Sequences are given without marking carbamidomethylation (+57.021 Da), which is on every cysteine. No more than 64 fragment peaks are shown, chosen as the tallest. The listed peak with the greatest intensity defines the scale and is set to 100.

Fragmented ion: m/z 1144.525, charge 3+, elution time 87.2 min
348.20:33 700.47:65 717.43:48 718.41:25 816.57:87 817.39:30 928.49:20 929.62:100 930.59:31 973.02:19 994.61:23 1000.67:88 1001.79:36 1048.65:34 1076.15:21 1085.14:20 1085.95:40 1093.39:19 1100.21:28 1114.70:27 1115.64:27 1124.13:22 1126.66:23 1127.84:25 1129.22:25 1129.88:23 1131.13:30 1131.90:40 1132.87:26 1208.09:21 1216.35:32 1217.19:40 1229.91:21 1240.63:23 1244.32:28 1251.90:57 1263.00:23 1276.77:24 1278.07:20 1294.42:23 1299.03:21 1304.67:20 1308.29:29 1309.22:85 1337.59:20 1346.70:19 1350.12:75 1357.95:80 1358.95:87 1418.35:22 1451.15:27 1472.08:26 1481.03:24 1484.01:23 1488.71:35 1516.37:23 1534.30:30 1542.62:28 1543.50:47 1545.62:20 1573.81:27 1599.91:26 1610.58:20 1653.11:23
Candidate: NVEIPHYYLFEECCAEN(deam)MMALVQQLNSK (40%); or NVEIPHYYLFEECCAENMMALVQQLNSK via the M+1 peak (35%); or N(deam)VEIPHYYLFEECCAENMMALVQQLNSK (10%)
From protein: Dihydrolipoamide acetyltransferase component of pyruvate dehydrogenase complex (Tb10.6k15.3080, Q38AK7)
Protein positions: 238-265
Observed mass: 3430.553 Da
Fragment assignments for the leading candidate:
mz,ion
348.20,y3
717.43,y6
718.41,y6 isotope
816.57,y7
817.39,y7 isotope
929.62,y8
930.59,y8 isotope
1000.67,y9
1001.79,y9 isotope
1085.95,b17^2
1114.70,y10-NH3
1131.90,y10
1132.87,y10 isotope
1216.35,b19^2
1251.90,b20^2
1276.77,b10
1357.95,b22^2
1488.71,y24^2
1542.62,b25^2
1545.62,y25^2
1599.91,b26^2

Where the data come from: Species sampled: Trypanosoma brucei brucei TREU927. Conditions of this sample: strain: TREU927; material: affinity-purified mitoribosomal small subunit assembly intermediate. Proteins were proteolysed with trypsin. The spectra were recorded on LTQ Orbitrap Elite. Fragment masses are of low resolution, good to about 0.5 m/z.